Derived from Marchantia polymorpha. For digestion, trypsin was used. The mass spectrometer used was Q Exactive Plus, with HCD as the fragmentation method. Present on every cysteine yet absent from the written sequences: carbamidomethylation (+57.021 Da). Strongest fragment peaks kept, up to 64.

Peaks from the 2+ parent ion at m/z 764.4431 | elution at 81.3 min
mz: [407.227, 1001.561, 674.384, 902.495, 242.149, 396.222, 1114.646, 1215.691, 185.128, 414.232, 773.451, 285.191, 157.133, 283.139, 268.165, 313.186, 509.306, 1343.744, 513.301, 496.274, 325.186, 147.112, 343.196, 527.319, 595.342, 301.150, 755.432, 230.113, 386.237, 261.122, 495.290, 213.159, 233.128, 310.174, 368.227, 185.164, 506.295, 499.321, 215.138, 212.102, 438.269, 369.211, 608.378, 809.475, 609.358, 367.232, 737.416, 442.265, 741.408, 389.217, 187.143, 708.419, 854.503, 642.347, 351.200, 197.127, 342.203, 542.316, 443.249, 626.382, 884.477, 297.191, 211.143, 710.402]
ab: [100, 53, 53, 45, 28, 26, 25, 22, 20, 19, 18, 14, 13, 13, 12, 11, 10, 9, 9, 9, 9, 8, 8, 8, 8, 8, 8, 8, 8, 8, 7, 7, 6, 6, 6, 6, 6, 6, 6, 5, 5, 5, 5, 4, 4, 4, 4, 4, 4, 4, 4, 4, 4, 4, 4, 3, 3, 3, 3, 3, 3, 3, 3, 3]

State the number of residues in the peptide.
Its length is 15 residues.

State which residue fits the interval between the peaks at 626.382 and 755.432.
The difference is 129.050, which corresponds to glutamate (E), residue mass 129.043.

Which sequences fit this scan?
IAGATLVEVPAVPYK (confidence 99%)

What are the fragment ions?
147.112	y1
157.133	a2
185.128	b2
185.164	internal LV-CO
187.143	internal TL-CO
197.127	internal VP
212.102	internal GAT-H2O
213.159	internal LV
215.138	internal TL
230.113	internal GAT
233.128	internal PY-CO
242.149	b3
261.122	internal PY
268.165	internal VPA
285.191	a4
301.150	internal AGAT
310.174	y2
313.186	b4
342.203	internal LVE
343.196	internal GATL
367.232	internal VPAV
386.237	a5
389.217	y3-H2O
396.222	b5-H2O
407.227	y3
414.232	b5
443.249	internal TLVE
499.321	a6
506.295	y4
509.306	b6-H2O
527.319	b6
608.378	b7-H2O
626.382	b7
674.384	y6
737.416	b8-H2O
755.432	b8
773.451	y7
884.477	y8-H2O
902.495	y8
1001.561	y9
1114.646	y10
1215.691	y11
1343.744	y13